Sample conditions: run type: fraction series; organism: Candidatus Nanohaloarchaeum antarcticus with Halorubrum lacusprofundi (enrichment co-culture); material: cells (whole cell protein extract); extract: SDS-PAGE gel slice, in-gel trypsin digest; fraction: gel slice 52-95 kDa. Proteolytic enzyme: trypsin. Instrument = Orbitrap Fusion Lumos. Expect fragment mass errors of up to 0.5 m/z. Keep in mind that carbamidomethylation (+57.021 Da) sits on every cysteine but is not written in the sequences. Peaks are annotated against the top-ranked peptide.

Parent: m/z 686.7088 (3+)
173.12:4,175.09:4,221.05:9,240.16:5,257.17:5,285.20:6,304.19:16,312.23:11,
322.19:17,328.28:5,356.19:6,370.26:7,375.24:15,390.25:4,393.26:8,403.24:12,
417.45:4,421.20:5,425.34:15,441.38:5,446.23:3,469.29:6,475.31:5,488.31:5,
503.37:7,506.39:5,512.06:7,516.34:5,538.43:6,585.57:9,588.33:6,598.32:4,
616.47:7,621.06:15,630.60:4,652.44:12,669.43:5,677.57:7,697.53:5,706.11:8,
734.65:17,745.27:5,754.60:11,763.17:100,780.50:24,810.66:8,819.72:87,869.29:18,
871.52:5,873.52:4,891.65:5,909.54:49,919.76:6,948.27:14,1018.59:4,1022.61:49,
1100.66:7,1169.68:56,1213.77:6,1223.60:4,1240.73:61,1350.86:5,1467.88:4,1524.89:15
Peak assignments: 175.09 = y1, 221.05 = b2, 304.19 = b3-H2O, 312.23 = y2, 322.19 = b3, 393.26 = a4, 403.24 = b4-H2O, 421.20 = b4, 425.34 = y3, 512.06 = y8++, 516.34 = b5-H2O, 538.43 = y4, 585.57 = y9++, 621.06 = y10++, 652.44 = y5, 677.57 = y11++, 706.11 = y12++, 734.65 = y13++, 763.17 = y14++, 780.50 = y6, 810.66 = y15-H2O++, 819.72 = y15++, 869.29 = y16++, 871.52 = b10-H2O, 909.54 = y7, 919.76 = y17++, 948.27 = y18++, 1018.59 = b11-H2O, 1022.61 = y8, 1169.68 = y9, 1240.73 = y10, 1467.88 = y13, 1524.89 = y14
Peptide: YGTVIGGGIAFLEQNILHR
How sure: 0.99
Not ruled out: none close
Modified residues: none
Precursor error: -0.6 ppm
Explained intensity: 80%
Measured neutral mass: 2057.105 Da
Residues whose order the peaks leave open: none